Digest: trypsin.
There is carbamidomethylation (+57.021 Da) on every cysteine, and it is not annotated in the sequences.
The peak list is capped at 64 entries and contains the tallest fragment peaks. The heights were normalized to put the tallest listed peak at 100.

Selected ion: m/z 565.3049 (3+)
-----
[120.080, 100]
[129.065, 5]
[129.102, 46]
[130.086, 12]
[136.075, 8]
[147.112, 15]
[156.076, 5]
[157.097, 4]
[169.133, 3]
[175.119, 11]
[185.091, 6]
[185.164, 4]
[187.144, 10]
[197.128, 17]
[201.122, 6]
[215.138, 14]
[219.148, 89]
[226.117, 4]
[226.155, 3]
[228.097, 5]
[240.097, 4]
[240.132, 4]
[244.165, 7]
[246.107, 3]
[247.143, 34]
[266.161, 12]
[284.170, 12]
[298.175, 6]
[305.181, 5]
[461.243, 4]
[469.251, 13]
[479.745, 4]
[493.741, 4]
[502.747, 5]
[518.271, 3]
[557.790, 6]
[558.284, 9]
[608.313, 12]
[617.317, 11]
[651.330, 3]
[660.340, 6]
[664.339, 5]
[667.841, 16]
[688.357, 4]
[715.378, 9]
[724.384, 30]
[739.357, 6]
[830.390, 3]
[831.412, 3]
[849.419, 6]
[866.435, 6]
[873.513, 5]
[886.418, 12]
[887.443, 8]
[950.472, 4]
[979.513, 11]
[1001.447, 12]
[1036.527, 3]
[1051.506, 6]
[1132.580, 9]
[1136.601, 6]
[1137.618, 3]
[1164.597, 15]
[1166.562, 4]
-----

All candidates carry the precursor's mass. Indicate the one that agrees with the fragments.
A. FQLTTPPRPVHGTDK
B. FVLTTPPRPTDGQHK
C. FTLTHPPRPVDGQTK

(B)

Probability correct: 99%
Annotation: immonium F at 120.080, y(1)-H2O at 129.102, y(1)-NH3 at 130.086, y(1) at 147.112, int. LT-CO at 187.144, int. LT-H2O at 197.128, int. LT at 215.138, a(2) at 219.148, b(2) at 247.143, y(2)-H2O at 266.161, y(2) at 284.170, y(4) at 469.251, y(9)²⁺ at 518.271, y(10)-H2O²⁺ at 557.790, y(10)-NH3²⁺ at 558.284, y(11)-H2O²⁺ at 608.313, y(11)²⁺ at 617.317, int. PPRPTD at 664.339, y(12)²⁺ at 667.841, y(13)-H2O²⁺ at 715.378, y(13)²⁺ at 724.384, y(10) at 1132.580